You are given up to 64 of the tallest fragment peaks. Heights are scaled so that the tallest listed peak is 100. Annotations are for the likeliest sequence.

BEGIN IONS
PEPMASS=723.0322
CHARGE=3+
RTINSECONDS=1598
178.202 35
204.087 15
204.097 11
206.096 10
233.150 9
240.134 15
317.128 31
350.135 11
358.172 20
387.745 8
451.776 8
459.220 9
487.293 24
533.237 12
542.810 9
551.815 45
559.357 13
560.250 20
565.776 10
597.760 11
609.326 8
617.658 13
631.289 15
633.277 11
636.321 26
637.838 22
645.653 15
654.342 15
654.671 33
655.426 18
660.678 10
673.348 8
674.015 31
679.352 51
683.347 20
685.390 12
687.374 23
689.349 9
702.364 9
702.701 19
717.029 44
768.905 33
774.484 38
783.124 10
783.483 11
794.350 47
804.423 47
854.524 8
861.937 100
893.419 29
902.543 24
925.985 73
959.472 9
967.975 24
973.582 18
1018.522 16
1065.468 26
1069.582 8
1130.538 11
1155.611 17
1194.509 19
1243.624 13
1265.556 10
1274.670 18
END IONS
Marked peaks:
mz,ion
861.937,y16^2+
925.985,y17^2+
679.352,y19^3+
794.350,b7
804.423,y15^2+
551.815,y10^2+
717.029,precursor-H2O^3+
774.484,y7
768.905,y14^2+
317.128,b3
893.419,b8
1065.468,b10
967.975,b18^2+
487.293,y9^2+
902.543,y8
687.374,y13^2+
637.838,y12^2+
560.250,b5
1194.509,b11
1274.670,y12
973.582,y9
1018.522,y19^2+
631.289,b6
559.357,y5
617.658,y17^3+
533.237,b10^2+
350.135,internal DAY
633.277,b12^2+
597.760,b11^2+
1265.556,b12
233.150,y2
542.810,y10-H2O^2+
609.326,y11^2+
451.776,y8^2+
387.745,y7^2+
Rank 1: MGQKDAYVGDEAQSKRGILT, 99%
Modifications: none; Chemical formula: C91H151N27O32S; Calculated mass: 2166.0739 Da; Precursor mass error: +0.4 ppm; Backbone bonds with an ion: 14 of 19; Order taken from the database: G2-Q3, S14-K15, R16-I18, L19-T20

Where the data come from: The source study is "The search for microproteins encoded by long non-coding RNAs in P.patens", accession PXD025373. The biological source of the sample is Physcomitrium patens. Peptidomic mass spectrometry of the moss Physcomitrella patens was used to validate translation of small open reading frames predicted in long non-coding RNAs. Recorded for this sample: material: gametophore; extract: endogenous peptides. The peptides were analyzed without enzymatic digestion. The peptide ions were fragmented by HCD; the mass spectrometer was Q Exactive HF.